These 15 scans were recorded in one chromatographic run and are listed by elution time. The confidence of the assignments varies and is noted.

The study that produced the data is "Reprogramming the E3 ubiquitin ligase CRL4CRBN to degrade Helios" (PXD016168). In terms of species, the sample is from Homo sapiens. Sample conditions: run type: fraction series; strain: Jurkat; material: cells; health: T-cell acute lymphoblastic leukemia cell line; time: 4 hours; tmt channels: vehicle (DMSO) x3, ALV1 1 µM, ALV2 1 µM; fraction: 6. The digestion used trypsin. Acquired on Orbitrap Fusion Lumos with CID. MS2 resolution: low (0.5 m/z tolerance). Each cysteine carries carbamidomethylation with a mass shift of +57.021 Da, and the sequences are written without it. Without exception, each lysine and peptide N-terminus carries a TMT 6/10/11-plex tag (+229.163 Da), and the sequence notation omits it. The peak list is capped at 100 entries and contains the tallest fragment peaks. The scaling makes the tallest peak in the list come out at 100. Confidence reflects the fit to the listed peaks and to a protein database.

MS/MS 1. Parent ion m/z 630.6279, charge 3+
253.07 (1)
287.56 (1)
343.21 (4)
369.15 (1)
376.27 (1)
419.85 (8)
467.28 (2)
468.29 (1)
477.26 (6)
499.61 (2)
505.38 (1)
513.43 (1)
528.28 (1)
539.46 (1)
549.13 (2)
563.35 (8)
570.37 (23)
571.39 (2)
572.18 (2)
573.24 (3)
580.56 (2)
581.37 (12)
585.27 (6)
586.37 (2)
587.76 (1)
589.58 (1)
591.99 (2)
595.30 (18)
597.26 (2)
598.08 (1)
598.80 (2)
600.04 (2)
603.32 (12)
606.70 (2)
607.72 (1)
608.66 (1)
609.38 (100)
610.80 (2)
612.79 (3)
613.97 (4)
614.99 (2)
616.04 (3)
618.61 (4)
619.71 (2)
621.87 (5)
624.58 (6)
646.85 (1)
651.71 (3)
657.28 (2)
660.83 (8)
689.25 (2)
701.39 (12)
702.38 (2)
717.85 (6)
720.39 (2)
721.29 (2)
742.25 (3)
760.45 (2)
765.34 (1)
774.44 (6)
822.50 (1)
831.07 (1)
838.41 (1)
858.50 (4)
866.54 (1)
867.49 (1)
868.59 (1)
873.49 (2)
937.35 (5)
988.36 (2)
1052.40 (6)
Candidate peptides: {"GGTM(ox)ETDDHMGGIPAR": "99%"}
Mods: oxidation on M4
Precursor error: +0.4 ppm
Measured neutral mass: 1888.862 Da
Annotation:
y6	570.37
b9 2+	595.30
y7	701.39
b10 2+	660.83
y8 2+	419.85
y11 2+	585.27
y9 2+	477.26
b12 2+	717.85
b8	1052.40
b7	937.35
y3	343.21
b15 2+	858.50
b5	721.29
y7 iso1	702.38
y6 iso1	571.39

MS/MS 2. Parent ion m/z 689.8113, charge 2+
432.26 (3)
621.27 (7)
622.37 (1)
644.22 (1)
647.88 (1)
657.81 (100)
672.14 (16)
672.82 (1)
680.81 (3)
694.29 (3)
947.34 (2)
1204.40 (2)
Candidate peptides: {"SDFDM(ox)AYER": "90%"}
Mods: oxidation on M5
Precursor error: +0.5 ppm
Protein match: Patatin-like phospholipase domain-containing protein 6 (PNPLA6, Q8IY17)
Measured neutral mass: 1377.608 Da
Annotation:
precursor-H2O 2+	680.81
b2	432.26
b4	694.29
b8	1204.40

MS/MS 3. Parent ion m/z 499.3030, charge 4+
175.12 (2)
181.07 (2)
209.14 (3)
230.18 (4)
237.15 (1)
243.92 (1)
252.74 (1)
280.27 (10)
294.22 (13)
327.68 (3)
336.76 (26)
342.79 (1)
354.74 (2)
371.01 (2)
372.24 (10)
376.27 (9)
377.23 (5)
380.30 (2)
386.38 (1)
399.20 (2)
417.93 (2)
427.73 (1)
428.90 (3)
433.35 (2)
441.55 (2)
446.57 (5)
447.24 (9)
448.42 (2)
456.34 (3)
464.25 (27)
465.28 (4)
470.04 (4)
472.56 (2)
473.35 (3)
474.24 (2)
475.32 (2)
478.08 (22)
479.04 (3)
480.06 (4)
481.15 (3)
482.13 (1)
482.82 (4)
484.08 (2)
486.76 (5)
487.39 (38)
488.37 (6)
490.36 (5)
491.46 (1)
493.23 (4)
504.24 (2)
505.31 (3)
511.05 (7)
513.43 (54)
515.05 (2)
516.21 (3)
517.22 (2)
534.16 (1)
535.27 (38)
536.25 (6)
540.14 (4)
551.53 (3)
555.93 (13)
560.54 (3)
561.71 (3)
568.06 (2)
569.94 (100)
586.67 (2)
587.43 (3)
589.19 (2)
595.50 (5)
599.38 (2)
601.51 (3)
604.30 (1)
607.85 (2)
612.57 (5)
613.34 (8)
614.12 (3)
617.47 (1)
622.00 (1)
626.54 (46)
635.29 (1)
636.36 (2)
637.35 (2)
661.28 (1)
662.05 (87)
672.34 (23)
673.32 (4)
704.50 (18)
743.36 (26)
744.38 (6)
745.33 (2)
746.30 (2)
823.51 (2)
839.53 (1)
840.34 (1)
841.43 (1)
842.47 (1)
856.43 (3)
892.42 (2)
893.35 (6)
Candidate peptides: {"KPIGGNIIAHASTTR": "99%"}
Mods: only the fixed ones
Precursor error: -0.5 ppm
Protein match: DNA repair protein RAD51 homolog 1 (RAD51, Q06609)
Measured neutral mass: 1993.183 Da
Annotation:
b7 2+	569.94
b9 2+	662.05
b6 2+	513.43
b8 2+	626.54
b10 3+	487.39
y5	535.27
y4	464.25
y6 2+	336.76
y7	743.36
y6	672.34
y14 2+	704.50
b1 2+	294.22
y7 2+	372.24
y4-NH3	447.24
y5 iso1	536.25
y7 iso1	744.38
y6 iso1	673.32
y4 iso1	465.28
y8 2+	428.90
y8	856.43
b1	587.43
y1	175.12
y12 2+	599.38
y4-NH3 iso1	448.42

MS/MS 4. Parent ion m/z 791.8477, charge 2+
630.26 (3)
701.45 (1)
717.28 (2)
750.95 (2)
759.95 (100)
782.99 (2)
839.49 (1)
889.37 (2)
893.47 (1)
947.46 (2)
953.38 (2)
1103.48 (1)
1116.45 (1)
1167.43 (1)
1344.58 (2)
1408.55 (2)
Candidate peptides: {"WTCM(ox)EYYER": "90%"}
Mods: oxidation on M4
Precursor error: +0.9 ppm
Protein match: TSC22 domain family protein 2 (TSC22D2, O75157)
Measured neutral mass: 1581.681 Da
Annotation:
y4	630.26
b5	953.38
b8	1408.55
b6	1116.45

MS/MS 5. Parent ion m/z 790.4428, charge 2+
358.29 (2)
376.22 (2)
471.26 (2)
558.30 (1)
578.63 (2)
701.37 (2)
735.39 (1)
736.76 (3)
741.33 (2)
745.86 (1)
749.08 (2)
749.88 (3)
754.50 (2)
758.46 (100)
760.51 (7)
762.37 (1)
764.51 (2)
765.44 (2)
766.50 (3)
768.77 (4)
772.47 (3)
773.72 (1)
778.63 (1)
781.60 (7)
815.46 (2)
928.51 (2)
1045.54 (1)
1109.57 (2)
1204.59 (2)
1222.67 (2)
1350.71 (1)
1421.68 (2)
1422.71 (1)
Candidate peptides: {"QLSQELM(ox)EK": "90%"}
Mods: oxidation on M7
Precursor error: +1.1 ppm
Protein match: Centrosomal protein of 63 kDa (CEP63, Q96MT8)
Measured neutral mass: 1578.871 Da
Annotation:
precursor-H2O 2+	781.60
b5	815.46
y1	376.22
b6	928.51

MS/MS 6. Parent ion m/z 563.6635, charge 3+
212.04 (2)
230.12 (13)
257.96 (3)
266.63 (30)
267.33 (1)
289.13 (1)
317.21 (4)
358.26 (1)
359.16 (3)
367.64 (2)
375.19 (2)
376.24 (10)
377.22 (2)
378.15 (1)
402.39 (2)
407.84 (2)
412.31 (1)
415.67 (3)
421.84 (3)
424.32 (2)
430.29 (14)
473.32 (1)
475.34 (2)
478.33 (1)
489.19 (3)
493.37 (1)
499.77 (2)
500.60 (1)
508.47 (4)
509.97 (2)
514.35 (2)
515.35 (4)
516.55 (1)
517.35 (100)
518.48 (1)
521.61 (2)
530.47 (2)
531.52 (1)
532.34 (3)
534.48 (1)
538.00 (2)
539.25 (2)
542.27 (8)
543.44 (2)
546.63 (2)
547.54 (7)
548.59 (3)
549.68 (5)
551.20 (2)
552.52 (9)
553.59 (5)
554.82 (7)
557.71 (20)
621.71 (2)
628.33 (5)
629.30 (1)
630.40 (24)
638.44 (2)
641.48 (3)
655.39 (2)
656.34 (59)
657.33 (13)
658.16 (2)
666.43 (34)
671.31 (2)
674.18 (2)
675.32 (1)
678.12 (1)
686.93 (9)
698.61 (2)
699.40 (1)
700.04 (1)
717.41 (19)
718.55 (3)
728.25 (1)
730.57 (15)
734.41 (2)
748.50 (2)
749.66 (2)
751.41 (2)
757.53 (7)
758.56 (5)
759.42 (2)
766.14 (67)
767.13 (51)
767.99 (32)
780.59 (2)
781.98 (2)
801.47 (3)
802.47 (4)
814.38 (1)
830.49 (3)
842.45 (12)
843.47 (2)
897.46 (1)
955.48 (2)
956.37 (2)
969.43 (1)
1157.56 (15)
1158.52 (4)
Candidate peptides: {"SLPEWLSDRK": "99%"}
Mods: only the fixed ones
Precursor error: +1.4 ppm
Protein match: Nucleolar protein 10 (NOL10, Q9BSC4)
Measured neutral mass: 1687.969 Da
Annotation:
y6 2+	517.35
b4	656.34
y2 2+	266.63
y8 2+ or y3-NH3	630.40
precursor-H2O 3+	557.71
y4-NH3	717.41
b8	1157.56
b2	430.29
b5	842.45
y1	376.24
y9 2+	686.93
a4	628.33
y2-NH3	515.35
b1	317.21
b8 iso1	1158.52
y2	532.34
y4-NH3 iso1	718.55
y5-NH3	830.49
b5 2+	421.84
b5 iso1	843.47
b6	955.48
y2-H2O	514.35
y1 iso1	377.22

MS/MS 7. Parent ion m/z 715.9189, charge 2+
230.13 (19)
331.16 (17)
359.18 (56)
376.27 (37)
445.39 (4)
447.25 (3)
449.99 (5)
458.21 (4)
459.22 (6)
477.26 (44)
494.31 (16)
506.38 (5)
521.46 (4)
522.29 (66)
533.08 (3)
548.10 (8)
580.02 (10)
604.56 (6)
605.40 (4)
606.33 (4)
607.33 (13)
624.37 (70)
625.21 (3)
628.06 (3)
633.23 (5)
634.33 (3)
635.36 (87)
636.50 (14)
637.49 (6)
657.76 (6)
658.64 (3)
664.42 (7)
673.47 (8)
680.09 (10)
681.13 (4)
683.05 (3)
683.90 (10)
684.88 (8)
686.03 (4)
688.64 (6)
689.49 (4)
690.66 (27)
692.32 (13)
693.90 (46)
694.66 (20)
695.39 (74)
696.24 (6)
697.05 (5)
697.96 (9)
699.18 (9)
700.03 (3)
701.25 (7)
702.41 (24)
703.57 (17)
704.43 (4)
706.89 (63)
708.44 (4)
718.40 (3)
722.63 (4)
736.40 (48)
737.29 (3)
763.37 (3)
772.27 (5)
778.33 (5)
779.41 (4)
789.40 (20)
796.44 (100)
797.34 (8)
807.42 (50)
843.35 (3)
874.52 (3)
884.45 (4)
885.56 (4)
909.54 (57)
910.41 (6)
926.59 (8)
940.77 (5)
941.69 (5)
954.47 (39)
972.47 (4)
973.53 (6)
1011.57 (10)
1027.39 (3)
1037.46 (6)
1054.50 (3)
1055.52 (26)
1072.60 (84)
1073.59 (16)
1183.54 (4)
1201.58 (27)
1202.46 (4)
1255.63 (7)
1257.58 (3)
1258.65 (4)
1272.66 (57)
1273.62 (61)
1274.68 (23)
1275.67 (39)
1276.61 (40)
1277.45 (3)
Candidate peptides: {"EYLTAFTK": "99%"}
Mods: only the fixed ones
Precursor error: +0.7 ppm
Protein match: Pre-mRNA cleavage complex 2 protein Pcf11 (PCF11, O94913)
Measured neutral mass: 1429.823 Da
Annotation:
y5	796.44
b3	635.36
y7	1072.60
y4	695.39
y3	624.37
b2	522.29
precursor-H2O 2+	706.89
y6	909.54
b1	359.18
b5	807.42
b4	736.40
y2	477.26
b6	954.47
y1	376.27
b7	1055.52
b5-H2O	789.40
a1	331.16
y7 iso1	1073.59
a2	494.31
b3 iso1	636.50
a3 or y3-NH3	607.33
y5 iso1	797.34
y6 iso1	910.41
y4 iso1	696.24
b7-H2O	1037.46
y2-H2O	459.22
y3-H2O	606.33
a4	708.44
y3 iso1	625.21
b4-H2O	718.40
b4 iso1	737.29
y7-H2O	1054.50

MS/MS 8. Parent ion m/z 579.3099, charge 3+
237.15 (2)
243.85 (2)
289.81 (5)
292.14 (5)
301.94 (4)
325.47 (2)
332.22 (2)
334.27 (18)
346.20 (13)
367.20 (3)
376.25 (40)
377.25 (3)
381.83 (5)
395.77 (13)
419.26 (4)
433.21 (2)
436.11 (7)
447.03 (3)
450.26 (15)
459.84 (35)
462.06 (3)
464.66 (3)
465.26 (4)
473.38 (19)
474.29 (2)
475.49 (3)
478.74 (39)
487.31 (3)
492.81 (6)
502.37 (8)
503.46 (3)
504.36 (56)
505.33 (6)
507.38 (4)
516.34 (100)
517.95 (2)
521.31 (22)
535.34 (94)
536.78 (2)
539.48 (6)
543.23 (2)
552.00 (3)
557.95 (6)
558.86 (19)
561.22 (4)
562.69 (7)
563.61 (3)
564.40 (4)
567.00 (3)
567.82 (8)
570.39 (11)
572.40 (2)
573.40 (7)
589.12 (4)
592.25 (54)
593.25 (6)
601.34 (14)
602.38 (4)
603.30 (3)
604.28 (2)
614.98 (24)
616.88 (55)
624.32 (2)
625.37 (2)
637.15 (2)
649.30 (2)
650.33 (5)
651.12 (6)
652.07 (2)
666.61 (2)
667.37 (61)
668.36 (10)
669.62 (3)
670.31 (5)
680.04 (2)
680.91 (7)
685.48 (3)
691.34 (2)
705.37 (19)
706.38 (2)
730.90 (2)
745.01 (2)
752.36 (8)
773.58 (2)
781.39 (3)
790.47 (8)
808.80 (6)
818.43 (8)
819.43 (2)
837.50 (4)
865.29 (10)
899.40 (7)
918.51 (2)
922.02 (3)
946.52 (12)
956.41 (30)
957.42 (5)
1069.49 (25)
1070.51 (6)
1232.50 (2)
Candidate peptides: {"DPFYM(ox)GLYQK": "99%"}
Mods: oxidation on M5
Precursor error: +1.3 ppm
Protein match: NAD-dependent malic enzyme, mitochondrial (ME2, P23368)
Measured neutral mass: 1734.908 Da
Annotation:
b7 2+	535.34
y3	667.37
y2	504.36
b8 2+	616.88
y1	376.25
b6 2+	478.74
b6	956.41
b7	1069.49
y3 2+	334.27
b5 2+	450.26
y3 iso1	668.36
b4	752.36
b5	899.40
y6 2+	492.81
b7 iso1	1070.51
y2 iso1	505.33
b6 iso1	957.42
y3-NH3	650.33
y5 2+	419.26
y5	837.50
y2-NH3	487.31
y1 iso1	377.25
b8	1232.50

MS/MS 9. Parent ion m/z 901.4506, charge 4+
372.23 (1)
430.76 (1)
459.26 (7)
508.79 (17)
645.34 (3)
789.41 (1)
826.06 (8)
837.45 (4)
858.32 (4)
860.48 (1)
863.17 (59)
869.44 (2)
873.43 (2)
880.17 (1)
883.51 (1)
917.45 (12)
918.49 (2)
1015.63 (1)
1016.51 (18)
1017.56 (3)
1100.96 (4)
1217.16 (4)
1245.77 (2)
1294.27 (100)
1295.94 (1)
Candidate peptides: {"NTTVSGAGVPGPLPDFGLEESGHSNSTITTSSTR": "60%"}
Measured neutral mass: 3601.773 Da
Annotation:
y25 2+	1294.27
y25 3+	863.17
b9	1016.51
b9 2+	508.79
b8	917.45
b8 2+	459.26
y23 2+	1217.16
b9 iso1	1017.56
b4	645.34
b8 iso1	918.49
b7	860.48
b6	789.41

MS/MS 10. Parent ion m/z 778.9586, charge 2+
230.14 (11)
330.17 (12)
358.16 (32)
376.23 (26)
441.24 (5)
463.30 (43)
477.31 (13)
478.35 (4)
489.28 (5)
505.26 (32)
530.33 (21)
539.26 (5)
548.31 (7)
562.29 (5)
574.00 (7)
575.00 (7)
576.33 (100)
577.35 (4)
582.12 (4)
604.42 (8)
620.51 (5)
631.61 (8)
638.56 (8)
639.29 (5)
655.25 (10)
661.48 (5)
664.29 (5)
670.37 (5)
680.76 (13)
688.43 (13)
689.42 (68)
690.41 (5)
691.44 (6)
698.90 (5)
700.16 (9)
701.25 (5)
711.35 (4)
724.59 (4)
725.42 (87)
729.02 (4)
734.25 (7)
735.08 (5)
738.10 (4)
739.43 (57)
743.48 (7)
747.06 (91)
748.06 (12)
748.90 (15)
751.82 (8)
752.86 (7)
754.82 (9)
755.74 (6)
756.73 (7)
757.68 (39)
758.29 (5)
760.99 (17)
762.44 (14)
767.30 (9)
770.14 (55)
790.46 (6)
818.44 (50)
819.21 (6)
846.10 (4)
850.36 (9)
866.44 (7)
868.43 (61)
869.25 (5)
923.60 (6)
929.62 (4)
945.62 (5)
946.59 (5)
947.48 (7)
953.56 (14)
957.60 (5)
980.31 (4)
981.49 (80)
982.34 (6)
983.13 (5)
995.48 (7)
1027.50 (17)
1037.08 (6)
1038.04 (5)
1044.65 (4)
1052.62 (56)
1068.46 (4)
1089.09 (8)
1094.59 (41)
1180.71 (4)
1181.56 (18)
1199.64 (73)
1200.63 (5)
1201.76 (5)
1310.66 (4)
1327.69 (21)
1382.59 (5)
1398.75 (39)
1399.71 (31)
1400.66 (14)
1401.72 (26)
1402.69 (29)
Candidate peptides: {"QFAIEYISK": "99%"}
Mods: only the fixed ones
Precursor error: +0.7 ppm
Protein match: Ligand-dependent nuclear receptor corepressor-like protein (LCORL, Q8N3X6)
Measured neutral mass: 1555.903 Da
Annotation:
y3 or b3	576.33
y6 or b6	981.49
y8	1199.64
b4	689.42
y5	868.43
y4	739.43
y7	1052.62
precursor-H2O 2+	770.14
b5	818.44
y2	463.30
b7	1094.59
b1	358.16
b2	505.26
y1	376.23
b8	1181.56
a2	477.31
a1	330.17
y5-H2O	850.36
a3	548.31
a5	790.46
b4 iso1	690.41
y8 iso1	1200.63
y5 iso1	869.25

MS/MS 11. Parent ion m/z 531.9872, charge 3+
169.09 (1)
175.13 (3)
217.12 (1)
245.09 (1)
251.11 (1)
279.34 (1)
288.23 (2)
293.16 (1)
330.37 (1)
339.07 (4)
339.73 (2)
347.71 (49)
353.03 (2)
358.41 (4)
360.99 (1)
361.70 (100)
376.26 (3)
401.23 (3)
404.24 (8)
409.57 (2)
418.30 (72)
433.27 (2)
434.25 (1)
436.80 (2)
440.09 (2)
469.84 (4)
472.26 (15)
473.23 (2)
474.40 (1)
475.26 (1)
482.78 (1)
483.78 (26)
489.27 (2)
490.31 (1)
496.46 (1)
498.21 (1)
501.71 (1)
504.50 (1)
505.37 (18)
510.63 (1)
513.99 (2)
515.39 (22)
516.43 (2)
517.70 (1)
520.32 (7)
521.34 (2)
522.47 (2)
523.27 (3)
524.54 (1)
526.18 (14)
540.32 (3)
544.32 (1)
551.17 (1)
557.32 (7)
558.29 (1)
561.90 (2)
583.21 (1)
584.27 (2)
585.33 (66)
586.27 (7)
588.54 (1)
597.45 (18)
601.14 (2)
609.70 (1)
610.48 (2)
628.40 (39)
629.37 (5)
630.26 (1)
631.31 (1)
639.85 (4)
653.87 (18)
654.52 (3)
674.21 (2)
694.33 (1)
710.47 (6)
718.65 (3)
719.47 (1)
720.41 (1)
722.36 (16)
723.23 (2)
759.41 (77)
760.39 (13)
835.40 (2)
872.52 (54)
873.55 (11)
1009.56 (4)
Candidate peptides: {"QNLHLMLNIIR": "99%"}
Mods: only the fixed ones
Precursor error: +0.6 ppm
Protein match: Sacsin (SACS, Q9NZJ4)
Measured neutral mass: 1592.940 Da
Annotation:
b4 2+	361.70
y6	759.41
b5 2+	418.30
b3	585.33
y7	872.52
y5	628.40
b6 2+	483.78
y4	515.39
b9 2+	653.87
y8 2+	505.37
b8 2+	597.45
b4	722.36
b2	472.26
precursor-H2O 3+	526.18
y6 iso1	760.39
y7 iso1	873.55
b3 iso1	586.27
a3	557.32
b10 2+	710.47
y5 iso1	629.37
y8	1009.56
y3	401.23
y1	175.13
b7 2+	540.32
b4 iso1	723.23
y2	288.23
y4 iso1	516.43
y9 2+	561.90
b2 iso1	473.23

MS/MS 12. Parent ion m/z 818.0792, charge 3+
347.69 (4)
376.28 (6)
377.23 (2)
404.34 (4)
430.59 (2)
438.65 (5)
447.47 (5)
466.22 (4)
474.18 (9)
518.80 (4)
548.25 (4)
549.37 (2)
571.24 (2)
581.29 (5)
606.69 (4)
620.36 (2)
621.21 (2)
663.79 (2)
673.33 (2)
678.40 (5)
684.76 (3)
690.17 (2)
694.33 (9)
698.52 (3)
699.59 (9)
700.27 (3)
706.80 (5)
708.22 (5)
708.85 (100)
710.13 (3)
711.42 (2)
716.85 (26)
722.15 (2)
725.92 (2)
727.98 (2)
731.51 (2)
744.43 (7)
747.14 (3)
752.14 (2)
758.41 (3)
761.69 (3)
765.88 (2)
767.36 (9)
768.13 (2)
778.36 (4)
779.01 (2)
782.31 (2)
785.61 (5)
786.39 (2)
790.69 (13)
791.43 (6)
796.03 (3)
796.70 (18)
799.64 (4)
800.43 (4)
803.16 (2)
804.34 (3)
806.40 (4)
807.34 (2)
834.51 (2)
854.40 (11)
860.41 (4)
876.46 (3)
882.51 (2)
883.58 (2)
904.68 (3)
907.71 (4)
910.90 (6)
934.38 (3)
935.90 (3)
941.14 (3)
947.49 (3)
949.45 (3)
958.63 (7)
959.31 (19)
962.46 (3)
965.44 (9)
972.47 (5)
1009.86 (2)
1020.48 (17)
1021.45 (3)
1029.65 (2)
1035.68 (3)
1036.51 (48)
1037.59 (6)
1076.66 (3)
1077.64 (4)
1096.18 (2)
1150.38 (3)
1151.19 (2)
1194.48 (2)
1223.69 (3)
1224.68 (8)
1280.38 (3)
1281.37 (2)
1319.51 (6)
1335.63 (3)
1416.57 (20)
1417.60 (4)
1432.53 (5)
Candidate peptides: {"GM(ox)FLISAAPPEMYEVHTASR": "99%"}
Mods: oxidation on M2
Precursor error: +1.2 ppm
Protein match: Rho guanine nucleotide exchange factor 2 (ARHGEF2, Q92974)
Measured neutral mass: 2451.216 Da
Annotation:
y12 2+	708.85
b8	1036.51
y12	1416.57
b7	965.44
b4	694.33
y13 2+	744.43
b8 iso1	1037.59
y11	1319.51
b3	581.29
y12 iso1	1417.60
b7-H2O	947.49
b6-H2O	876.46
y8	962.46
y7-NH3	782.31
y5	571.24

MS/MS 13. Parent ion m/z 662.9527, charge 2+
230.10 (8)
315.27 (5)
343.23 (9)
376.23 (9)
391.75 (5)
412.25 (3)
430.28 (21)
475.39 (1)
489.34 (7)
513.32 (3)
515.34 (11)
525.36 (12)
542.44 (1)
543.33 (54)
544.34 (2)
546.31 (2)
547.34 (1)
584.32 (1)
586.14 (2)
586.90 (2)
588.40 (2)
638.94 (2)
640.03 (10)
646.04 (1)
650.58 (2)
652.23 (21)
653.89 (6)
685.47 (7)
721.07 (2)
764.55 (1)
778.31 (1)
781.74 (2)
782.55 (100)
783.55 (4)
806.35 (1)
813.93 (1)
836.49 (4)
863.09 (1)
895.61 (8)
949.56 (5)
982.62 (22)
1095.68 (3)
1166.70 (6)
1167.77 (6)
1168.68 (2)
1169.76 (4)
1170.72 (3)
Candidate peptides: {"ISLPPVLK": "99%"}
Mods: only the fixed ones
Precursor error: +1.0 ppm
Protein match: General transcription factor IIH subunit 3 (GTF2H3, Q13889)
Measured neutral mass: 1323.891 Da
Annotation:
y5	782.55
b3	543.33
y7	982.62
b2	430.28
b3-H2O	525.36
a3	515.34
b1	343.23
y1	376.23
y6	895.61
y4	685.47
y2	489.34
precursor-H2O 2+	653.89
a1	315.27
b7	949.56
y5 2+	391.75
y5 iso1	783.55
b6	836.49
b2-H2O	412.25
y3	588.40
b3 iso1	544.34

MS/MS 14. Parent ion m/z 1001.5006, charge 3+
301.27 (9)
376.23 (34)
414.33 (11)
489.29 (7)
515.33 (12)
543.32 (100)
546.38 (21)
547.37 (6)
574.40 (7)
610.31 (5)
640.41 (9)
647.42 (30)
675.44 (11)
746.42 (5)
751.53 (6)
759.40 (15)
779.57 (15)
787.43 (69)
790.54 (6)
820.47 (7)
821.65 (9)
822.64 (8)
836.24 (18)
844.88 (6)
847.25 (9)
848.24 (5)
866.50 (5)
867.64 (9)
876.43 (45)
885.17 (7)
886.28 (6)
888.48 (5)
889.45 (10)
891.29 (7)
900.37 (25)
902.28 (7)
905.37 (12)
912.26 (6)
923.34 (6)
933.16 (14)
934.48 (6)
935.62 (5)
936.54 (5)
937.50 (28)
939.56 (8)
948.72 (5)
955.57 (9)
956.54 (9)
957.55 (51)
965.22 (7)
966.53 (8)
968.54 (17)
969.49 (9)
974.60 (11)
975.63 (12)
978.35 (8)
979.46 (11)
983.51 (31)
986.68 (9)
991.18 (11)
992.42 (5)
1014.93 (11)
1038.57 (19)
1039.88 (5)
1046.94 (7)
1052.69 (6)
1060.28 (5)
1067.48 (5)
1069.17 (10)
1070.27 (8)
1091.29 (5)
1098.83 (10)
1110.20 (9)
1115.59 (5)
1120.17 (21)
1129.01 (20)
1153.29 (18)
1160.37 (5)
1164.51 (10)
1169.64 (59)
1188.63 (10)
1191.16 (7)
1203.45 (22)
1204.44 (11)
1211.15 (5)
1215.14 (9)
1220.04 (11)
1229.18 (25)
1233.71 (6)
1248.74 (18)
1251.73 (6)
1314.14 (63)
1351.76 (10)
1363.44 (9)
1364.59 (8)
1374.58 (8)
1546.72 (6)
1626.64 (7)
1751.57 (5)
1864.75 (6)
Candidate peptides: {"EEDM(ox)AM(ox)NAQQDNILYQTVTGLK": "99%"}
Mods: oxidation on M4 and oxidation on M6
Precursor error: +0.7 ppm
Protein match: Serine/threonine-protein kinase RIO1 (RIOK1, Q9BRS2)
Measured neutral mass: 3001.480 Da
Annotation:
b21 2+	1314.14
b18-H2O 2+	1169.64
y7-H2O	957.55
b13 2+	876.43
y1	376.23
y4	647.42
b19 2+	1229.18
y3	546.38
b17-H2O 2+	1120.17
b17 2+	1129.01
b20-H2O 2+	1248.74
b14 2+	933.16
y7	975.63
b15 2+	1014.93
b19-H2O 2+	1220.04
b13-H2O 2+	867.64
y2	489.29
b14	1864.75
y9-H2O	1233.71
y3 iso1	547.37
y9	1251.73
y5	746.42

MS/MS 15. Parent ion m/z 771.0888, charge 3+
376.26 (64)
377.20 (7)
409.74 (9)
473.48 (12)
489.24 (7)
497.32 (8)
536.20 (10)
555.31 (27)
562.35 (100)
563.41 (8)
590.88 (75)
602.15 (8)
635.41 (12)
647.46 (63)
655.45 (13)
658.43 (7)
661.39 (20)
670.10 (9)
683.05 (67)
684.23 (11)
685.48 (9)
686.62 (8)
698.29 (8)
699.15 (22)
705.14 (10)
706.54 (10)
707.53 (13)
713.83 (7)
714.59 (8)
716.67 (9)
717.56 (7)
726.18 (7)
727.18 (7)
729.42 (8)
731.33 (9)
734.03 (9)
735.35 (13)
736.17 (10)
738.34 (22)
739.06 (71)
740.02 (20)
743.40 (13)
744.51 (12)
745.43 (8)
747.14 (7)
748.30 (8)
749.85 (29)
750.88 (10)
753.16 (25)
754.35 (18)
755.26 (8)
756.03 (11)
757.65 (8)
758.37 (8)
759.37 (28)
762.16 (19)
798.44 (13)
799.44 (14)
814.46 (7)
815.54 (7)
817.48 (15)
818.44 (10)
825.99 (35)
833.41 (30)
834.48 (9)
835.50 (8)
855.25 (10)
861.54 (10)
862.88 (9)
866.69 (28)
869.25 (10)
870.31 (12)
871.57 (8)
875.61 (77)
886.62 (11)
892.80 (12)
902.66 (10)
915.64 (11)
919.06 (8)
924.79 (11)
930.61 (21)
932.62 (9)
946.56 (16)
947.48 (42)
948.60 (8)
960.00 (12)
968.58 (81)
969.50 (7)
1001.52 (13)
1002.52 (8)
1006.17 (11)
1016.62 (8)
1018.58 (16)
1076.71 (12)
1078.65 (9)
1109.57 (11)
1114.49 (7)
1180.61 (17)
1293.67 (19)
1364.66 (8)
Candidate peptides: {"APVSAYQYALANGDVWK": "99%"}
Mods: only the fixed ones
Precursor error: +1.4 ppm
Protein match: Protein phosphatase 1 regulatory inhibitor subunit 16B (PPP1R16B, Q96T49)
Measured neutral mass: 2310.245 Da
Annotation:
y2	562.35
b16 2+	968.58
b15 2+	875.61
b9 2+	590.88
b11 2+	683.05
y1	376.26
b10 2+	647.46
y6	947.48
b14 2+	825.99
y5	833.41
y4-NH3 or b13-H2O 2+	759.37
b8 2+	555.31
y3	661.39
b10	1293.67
b9	1180.61
b7	946.56
y7	1018.58
b5	655.45
y7-NH3	1001.52
b8	1109.57
y16 2+	1006.17
y5 iso1	834.48
y7-NH3 iso1	1002.52
b3	497.32
y4-H2O	758.37
y2 iso1	563.41
b11	1364.66
y1 iso1	377.20